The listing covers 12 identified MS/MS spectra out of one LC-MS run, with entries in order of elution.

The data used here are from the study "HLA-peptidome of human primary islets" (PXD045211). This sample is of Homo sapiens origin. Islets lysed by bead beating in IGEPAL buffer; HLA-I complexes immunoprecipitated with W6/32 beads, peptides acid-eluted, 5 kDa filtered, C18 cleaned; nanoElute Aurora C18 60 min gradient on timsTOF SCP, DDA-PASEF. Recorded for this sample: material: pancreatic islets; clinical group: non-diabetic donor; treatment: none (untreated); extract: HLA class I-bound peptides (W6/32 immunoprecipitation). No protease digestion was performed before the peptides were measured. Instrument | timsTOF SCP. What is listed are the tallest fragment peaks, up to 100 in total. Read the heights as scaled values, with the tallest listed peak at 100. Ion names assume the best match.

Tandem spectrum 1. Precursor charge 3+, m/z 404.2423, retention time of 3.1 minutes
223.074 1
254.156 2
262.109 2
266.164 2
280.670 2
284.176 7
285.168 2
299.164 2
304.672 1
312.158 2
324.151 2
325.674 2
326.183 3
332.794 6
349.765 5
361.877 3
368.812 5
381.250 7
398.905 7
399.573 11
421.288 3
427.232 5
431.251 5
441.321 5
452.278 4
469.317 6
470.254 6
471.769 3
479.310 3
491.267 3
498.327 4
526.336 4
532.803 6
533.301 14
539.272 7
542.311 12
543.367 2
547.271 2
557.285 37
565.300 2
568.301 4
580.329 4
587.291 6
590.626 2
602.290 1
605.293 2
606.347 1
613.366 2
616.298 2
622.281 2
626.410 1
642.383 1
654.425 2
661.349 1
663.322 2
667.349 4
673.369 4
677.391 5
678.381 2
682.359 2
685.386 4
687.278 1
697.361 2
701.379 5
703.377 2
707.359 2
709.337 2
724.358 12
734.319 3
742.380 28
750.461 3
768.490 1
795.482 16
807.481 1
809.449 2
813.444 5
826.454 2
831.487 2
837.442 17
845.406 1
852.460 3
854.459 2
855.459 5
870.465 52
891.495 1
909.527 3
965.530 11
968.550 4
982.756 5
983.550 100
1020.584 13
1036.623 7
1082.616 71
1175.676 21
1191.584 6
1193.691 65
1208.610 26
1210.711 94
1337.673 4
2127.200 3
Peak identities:
y2-H2O: 266.164
y2: 284.176
WH internal: 324.151
b4-NH3: 381.250
a5: 441.321
b5: 469.317
y3: 470.254
b6: 526.336
b10++: 532.803
y10-NH3++: 533.301
y4-H2O: 539.272
y4: 557.285
b7: 654.425
y5: 685.386
y7: 813.444
y8-H2O: 852.460
y8: 870.465
b9-H2O: 909.527
y9-H2O: 965.530
y9: 983.550
y10: 1082.616
p: 1210.711
Match: KVIGAGKSWHK, confident

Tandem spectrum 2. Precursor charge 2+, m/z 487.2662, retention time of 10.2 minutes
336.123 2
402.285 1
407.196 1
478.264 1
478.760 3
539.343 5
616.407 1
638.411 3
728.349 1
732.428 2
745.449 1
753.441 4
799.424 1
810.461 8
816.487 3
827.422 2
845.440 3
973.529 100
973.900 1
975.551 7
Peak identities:
b3: 336.123
y3: 402.285
p-H2O++: 478.264
p-NH3++: 478.760
y4: 539.343
y5: 638.411
b6: 728.349
y6: 753.441
a7: 799.424
y7: 810.461
b7: 827.422
p: 973.529
Match: YGDVHRVK, confident

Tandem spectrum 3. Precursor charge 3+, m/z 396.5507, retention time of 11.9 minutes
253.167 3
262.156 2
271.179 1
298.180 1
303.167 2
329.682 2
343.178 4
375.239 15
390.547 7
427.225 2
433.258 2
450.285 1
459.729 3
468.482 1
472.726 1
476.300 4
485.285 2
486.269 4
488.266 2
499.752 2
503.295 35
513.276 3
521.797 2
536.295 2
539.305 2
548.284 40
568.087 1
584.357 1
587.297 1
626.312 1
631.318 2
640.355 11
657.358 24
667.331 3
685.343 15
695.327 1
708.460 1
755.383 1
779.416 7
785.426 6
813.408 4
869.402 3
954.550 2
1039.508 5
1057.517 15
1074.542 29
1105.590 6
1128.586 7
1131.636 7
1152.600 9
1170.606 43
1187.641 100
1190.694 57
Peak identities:
b2-NH3: 253.167
y2-NH3: 271.179
b5++: 343.178
y3: 375.239
p-H2O+++: 390.547
b3: 433.258
y7++: 459.729
y4-H2O: 485.285
y4-NH3: 486.269
y4: 503.295
b4: 548.284
y5: 640.355
a5: 657.358
b5-H2O: 667.331
b5: 685.343
y6: 755.383
b6: 813.408
b8-NH3: 1039.508
y8-NH3: 1057.517
y8: 1074.542
p: 1187.641
Match: LRYDHQSRL, confident

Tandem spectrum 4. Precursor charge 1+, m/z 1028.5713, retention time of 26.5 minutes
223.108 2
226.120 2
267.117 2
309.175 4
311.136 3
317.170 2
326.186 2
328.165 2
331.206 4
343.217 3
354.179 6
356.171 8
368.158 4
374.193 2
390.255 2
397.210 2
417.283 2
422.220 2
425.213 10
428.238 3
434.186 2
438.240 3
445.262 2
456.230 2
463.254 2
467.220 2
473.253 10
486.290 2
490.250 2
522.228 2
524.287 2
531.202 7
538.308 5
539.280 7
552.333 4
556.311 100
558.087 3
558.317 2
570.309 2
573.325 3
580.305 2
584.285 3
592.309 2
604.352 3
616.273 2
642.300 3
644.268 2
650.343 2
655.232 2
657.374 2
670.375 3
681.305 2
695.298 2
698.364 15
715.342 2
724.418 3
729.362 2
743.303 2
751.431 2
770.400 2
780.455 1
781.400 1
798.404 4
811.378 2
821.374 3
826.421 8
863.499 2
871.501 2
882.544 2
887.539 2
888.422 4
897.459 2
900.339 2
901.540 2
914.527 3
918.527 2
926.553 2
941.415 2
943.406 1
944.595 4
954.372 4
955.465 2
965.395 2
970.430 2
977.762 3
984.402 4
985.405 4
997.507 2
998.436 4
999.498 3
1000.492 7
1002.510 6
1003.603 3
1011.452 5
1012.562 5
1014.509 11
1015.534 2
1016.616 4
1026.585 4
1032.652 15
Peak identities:
MVP internal: 328.165
PQQ internal: 354.179
b3: 374.193
PQQA internal: 425.213
a4: 445.262
b4-NH3: 456.230
b4: 473.253
y5-NH3: 539.280
y5: 556.311
b5: 570.309
a6: 670.375
b6: 698.364
b7: 826.421
b8: 897.459
Match: KNMVPQQAL, confident

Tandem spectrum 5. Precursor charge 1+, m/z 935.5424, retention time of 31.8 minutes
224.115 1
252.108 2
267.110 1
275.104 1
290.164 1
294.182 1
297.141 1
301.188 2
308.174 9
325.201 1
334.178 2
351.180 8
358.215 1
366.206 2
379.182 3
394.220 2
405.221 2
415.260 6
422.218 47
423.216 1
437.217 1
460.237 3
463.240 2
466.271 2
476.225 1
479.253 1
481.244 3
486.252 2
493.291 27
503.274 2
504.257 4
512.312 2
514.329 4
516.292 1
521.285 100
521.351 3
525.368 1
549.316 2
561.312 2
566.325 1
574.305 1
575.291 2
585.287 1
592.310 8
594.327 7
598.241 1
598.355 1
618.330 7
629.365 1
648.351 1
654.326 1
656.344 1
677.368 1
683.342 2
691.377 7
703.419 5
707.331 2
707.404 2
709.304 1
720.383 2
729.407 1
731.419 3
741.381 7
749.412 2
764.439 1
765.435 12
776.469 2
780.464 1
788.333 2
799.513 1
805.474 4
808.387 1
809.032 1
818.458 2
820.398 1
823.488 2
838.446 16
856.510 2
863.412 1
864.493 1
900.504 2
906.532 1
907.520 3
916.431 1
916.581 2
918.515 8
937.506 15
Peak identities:
HN-CO internal: 224.115
HN internal: 252.108
b3: 308.174
VHN internal: 351.180
a4: 394.220
y4: 415.260
b4: 422.218
b4 iso1: 423.216
a5: 493.291
b5-H2O: 503.274
b5-NH3: 504.257
y5: 514.329
b5: 521.285
b6: 618.330
b7: 731.419
y7: 765.435
b8: 818.458
y8: 864.493
p-NH3: 918.515
Match: AVHNVPLSV, confident

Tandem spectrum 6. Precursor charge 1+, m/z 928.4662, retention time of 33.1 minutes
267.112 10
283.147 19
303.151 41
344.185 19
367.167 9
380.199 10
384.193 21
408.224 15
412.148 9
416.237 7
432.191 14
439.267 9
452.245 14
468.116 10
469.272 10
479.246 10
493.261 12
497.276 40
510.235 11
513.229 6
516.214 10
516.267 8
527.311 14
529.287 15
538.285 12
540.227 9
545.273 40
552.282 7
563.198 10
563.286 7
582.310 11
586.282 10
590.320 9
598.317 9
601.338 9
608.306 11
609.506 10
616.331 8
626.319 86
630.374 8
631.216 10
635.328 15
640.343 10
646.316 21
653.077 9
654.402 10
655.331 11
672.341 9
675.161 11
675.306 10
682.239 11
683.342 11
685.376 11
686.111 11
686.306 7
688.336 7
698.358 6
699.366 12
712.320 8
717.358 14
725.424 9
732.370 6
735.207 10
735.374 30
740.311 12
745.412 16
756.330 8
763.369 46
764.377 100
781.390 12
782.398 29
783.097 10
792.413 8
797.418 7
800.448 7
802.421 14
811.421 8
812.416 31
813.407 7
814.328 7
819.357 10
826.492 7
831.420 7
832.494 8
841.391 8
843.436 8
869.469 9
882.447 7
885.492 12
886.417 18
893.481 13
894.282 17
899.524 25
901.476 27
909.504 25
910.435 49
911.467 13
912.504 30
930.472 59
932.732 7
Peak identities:
b3: 283.147
y2: 303.151
TLE internal: 344.185
b4-NH3: 367.167
LEH internal: 380.199
b4: 384.193
y3: 432.191
b5-H2O: 479.246
b5: 497.276
y4: 545.273
a6: 598.317
b6-H2O: 608.306
b6: 626.319
y5: 646.316
y6-H2O: 699.366
y6: 717.358
a7: 735.374
b7: 763.369
y7-H2O: 813.407
y7: 831.420
p-H2O: 910.435
p-NH3: 911.467
Match: PNATLEHF, confident

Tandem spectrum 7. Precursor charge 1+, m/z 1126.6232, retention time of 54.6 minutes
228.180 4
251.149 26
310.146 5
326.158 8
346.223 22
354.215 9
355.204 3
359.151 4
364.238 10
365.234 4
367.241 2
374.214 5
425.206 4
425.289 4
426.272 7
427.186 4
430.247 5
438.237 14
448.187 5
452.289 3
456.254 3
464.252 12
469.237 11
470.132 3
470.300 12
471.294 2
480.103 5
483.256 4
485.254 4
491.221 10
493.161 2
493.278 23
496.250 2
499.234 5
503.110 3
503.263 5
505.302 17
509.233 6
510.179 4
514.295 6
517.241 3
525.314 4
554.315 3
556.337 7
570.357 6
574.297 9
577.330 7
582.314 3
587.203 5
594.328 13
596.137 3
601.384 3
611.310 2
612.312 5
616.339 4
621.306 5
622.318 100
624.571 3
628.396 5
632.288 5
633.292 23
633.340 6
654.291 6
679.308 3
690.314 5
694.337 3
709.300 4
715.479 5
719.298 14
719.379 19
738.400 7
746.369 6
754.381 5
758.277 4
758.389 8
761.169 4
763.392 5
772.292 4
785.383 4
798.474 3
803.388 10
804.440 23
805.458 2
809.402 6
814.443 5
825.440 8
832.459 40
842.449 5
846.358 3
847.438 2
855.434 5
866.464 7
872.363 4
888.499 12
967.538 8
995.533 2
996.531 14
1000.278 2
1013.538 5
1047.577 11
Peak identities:
b2: 251.149
b3: 364.238
PIY internal: 374.214
LEEP internal: 469.237
b4: 493.278
y4: 505.302
a5: 594.328
y5-H2O: 616.339
b5: 622.318
b6: 719.379
y6: 763.392
b7-H2O: 814.443
b7: 832.459
a8: 967.538
b8: 995.533
Match: HLLEEPIYL, confident

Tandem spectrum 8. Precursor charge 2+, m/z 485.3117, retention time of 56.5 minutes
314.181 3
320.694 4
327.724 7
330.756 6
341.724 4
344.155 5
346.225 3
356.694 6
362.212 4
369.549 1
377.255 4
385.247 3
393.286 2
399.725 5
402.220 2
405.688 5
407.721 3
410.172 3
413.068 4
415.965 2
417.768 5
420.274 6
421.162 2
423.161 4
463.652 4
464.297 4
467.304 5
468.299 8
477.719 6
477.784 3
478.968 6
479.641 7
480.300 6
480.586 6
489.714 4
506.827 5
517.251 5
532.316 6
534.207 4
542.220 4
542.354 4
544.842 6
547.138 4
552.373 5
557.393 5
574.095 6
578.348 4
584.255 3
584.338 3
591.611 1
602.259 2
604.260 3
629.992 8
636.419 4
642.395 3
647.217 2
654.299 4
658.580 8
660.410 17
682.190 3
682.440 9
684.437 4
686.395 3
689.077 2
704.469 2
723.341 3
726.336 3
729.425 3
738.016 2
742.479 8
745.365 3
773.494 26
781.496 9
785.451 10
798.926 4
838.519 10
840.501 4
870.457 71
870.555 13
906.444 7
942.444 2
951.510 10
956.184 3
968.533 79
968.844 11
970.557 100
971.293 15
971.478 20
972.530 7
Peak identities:
b6++: 341.724
y4: 385.247
y5: 532.316
y6: 660.410
b6: 682.440
y7: 773.494
b7: 781.496
b8: 838.519
y8: 870.555
Match: VPLKFPVGL, fairly confident

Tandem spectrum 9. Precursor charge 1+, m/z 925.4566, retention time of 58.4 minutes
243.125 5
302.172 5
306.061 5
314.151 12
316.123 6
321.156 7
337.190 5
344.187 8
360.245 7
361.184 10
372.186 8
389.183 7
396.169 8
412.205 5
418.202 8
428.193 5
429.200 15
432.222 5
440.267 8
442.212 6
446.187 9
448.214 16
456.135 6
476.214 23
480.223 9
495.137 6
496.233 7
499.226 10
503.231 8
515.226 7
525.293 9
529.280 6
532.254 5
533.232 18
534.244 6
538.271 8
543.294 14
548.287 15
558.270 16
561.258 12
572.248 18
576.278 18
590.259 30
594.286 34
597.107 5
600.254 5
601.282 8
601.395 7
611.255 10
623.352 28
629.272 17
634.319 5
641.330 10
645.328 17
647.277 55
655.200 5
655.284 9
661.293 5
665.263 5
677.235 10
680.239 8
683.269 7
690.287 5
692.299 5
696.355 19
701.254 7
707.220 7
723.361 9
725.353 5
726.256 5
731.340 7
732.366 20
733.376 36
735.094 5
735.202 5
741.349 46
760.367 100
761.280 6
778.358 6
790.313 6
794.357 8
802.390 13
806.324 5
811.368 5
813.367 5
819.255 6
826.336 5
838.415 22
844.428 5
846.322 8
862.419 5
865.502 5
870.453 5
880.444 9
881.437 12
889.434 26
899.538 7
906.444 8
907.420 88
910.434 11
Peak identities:
a4: 361.184
b4: 389.183
a5: 448.214
b5: 476.214
PFGSGG internal: 503.231
b6-H2O: 515.226
b6: 533.232
b6 iso1: 534.244
b7-H2O: 572.248
y7-H2O: 576.278
b7: 590.259
y7: 594.286
b8-H2O: 629.272
b8: 647.277
y8-H2O: 723.361
a9: 732.366
y8: 741.349
b9: 760.367
y9: 838.415
p-H2O: 907.420
Match: SPFGSGGGLF, confident

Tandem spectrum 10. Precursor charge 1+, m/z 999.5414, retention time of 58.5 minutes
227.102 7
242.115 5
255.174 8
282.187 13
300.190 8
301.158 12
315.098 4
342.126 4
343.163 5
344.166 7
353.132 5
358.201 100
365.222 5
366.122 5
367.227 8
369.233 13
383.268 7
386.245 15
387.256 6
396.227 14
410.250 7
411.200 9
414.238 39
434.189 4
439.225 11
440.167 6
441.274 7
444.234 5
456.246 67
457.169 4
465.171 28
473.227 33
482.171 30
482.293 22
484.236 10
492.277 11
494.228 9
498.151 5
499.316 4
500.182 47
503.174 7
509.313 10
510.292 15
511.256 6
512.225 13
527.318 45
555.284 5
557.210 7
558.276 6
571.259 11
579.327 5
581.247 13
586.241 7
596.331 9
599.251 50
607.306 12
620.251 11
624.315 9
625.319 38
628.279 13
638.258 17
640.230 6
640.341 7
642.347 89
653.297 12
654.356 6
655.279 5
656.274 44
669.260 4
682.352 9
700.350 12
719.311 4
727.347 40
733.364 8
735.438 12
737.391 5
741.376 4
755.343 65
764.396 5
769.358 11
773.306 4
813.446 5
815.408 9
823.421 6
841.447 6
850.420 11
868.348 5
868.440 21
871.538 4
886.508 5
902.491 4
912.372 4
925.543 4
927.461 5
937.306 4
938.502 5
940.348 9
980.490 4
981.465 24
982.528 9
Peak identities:
b3: 300.190
DPE internal: 342.126
NLD internal: 343.163
y3: 358.201
a4: 386.245
b4-H2O: 396.227
b4: 414.238
INLD internal: 456.246
y4: 473.227
b5-H2O: 509.313
b5-NH3: 510.292
b5: 527.318
b6-NH3: 625.319
b6: 642.347
y6-H2O: 682.352
y6: 700.350
y7: 813.446
b8-H2O: 850.420
b8: 868.440
p-NH3: 982.528
Match: SVINLDPEI, confident

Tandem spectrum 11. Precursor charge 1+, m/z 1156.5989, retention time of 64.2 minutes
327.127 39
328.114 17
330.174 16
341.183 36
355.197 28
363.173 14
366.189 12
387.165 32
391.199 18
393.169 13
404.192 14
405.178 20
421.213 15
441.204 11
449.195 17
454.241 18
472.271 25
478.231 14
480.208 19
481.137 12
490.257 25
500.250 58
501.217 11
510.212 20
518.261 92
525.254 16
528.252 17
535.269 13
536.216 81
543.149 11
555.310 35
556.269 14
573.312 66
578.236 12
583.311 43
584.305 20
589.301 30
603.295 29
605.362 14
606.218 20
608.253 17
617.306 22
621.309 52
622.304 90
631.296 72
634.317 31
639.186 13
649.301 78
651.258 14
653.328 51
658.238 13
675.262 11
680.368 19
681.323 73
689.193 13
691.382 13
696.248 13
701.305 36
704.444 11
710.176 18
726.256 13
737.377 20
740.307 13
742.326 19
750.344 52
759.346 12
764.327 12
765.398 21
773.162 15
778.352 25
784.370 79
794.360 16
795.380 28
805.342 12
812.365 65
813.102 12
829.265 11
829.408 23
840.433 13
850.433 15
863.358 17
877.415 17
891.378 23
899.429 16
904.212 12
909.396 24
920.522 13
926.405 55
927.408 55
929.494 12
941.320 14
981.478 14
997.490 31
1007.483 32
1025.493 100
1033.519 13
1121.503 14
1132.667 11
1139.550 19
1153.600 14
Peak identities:
LYN internal: 391.199
PYGS internal: 405.178
YGSL internal: 421.213
SLYN internal: 478.231
PYGSL internal: 518.261
b5: 536.216
a6: 621.309
b6-H2O: 631.296
b6: 649.301
PYGSLY internal: 681.323
a7: 784.370
b7-H2O: 794.360
b7: 812.365
b8: 926.405
b8 iso1: 927.408
p-NH3: 1139.550
Match: MPYGSLYNVL, fairly confident

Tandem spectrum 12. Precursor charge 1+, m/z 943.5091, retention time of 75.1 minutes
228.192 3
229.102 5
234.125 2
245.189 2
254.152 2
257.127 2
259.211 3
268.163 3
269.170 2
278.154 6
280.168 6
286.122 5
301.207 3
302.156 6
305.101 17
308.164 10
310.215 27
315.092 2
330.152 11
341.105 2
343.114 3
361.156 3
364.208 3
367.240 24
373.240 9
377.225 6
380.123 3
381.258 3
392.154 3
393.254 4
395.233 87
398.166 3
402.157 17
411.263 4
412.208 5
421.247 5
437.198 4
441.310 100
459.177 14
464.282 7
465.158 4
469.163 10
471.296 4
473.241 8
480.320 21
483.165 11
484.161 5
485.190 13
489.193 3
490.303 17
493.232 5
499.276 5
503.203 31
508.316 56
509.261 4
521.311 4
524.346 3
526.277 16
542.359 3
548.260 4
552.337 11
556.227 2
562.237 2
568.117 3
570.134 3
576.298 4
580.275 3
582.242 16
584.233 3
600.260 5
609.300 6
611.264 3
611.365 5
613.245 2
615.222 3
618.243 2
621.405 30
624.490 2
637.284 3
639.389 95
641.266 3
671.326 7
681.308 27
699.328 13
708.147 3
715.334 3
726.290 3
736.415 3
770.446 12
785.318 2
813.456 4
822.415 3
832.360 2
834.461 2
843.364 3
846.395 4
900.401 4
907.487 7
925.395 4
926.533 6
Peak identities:
y2: 245.189
b2: 305.101
PVI internal: 310.215
MPT internal: 330.152
PTPV internal: 395.233
b3: 402.157
TPVI internal: 411.263
y4: 441.310
b4-H2O: 485.190
b4: 503.203
PTPVI internal: 508.316
y5-H2O: 524.346
y5: 542.359
b5-H2O: 582.242
b5: 600.260
y6-H2O: 621.405
a6: 671.326
b6-H2O: 681.308
b6: 699.328
y7: 770.446
Match: (+42.01)-MMPTPVIL, confident